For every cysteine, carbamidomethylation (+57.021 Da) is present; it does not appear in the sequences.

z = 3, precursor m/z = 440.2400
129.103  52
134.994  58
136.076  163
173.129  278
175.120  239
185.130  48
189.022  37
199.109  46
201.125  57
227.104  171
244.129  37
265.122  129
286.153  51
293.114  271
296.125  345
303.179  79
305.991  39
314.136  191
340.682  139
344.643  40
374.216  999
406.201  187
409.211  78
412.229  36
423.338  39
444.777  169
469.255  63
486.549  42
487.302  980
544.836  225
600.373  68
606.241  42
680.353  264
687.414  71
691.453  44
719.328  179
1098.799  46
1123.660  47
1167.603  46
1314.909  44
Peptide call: YEIPESLLAQR
Match confidence: 99%
Lower-ranked matches: -
Error: +4.0 ppm
Intensity explained: 73%
Bonds covered: 8 of 10
Residues the ladder does not order: Y1-E2, P4-E5
Interpreted peaks:
- 136.076: Imm-Y
- 173.129: int SL-28
- 175.120: y1
- 185.130: int LA
- 199.109: int PE-28
- 201.125: int SL
- 227.104: int PE
- 265.122: a2
- 286.153: y2-17
- 293.114: b2
- 296.125: int PES-18
- 303.179: y2
- 314.136: int PES
- 374.216: y3
- 406.201: b3
- 487.302: y4
- 687.414: y6
- 719.328: b6

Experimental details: The sample was taken from Homo sapiens. The peptides come from proteins digested with trypsin. Acquired with HCD fragmentation.